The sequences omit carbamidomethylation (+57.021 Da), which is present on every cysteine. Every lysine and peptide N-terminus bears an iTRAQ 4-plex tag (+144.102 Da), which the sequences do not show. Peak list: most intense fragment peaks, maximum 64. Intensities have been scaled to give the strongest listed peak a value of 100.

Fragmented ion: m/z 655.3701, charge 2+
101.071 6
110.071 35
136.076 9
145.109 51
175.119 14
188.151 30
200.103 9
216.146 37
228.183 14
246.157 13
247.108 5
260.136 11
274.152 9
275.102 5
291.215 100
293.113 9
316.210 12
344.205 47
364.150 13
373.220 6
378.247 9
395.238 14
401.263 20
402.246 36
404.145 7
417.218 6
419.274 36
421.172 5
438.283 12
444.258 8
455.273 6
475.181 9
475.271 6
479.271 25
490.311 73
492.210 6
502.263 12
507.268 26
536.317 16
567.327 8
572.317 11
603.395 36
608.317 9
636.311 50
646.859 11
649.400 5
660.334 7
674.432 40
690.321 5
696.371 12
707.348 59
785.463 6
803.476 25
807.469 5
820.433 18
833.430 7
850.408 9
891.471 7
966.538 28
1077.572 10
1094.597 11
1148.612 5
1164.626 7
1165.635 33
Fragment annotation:
  101.071 imm Q
  136.076 imm Y
  145.109 whole tag
  188.151 a1
  200.103 int AQ
  216.146 b1
  275.102 int YE-18
  291.215 y1
  293.113 int YE
  316.210 a2
  344.205 b2
  364.150 int YEA
  401.263 y2-18
  419.274 y2
  421.172 int QYE
  479.271 a3
  490.311 y3
  492.210 int QYEA
  507.268 b3
  603.395 y4
  608.317 a4
  636.311 b4
  646.859 parent-17^2
  674.432 y5
  690.321 b5-17
  707.348 b5
  785.463 y6-18
  803.476 y6
  820.433 b6
  891.471 b7
  966.538 y7
  1077.572 y8-17
  1094.597 y8
First choice: AQYEALAQK
Match confidence: 99%
Other candidates: none
Mods: only the fixed ones | Formula: C53[13C]6H96N14[15N]2O17 | Matched intensity: 70% | Bonds covered: 8 of 8 | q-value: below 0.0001 | Protein: Keratin, type I cytoskeletal 18 (Krt18, P05784) | Position in protein: 247-255 | Taxon: Mus musculus

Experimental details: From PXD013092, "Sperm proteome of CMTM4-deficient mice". The sample was prepared from Mus musculus. The sample: material: sperm; itraq mix: Cmtm4 knockout and wild type. Proteolytic enzyme: trypsin. Spectra were acquired on Q Exactive.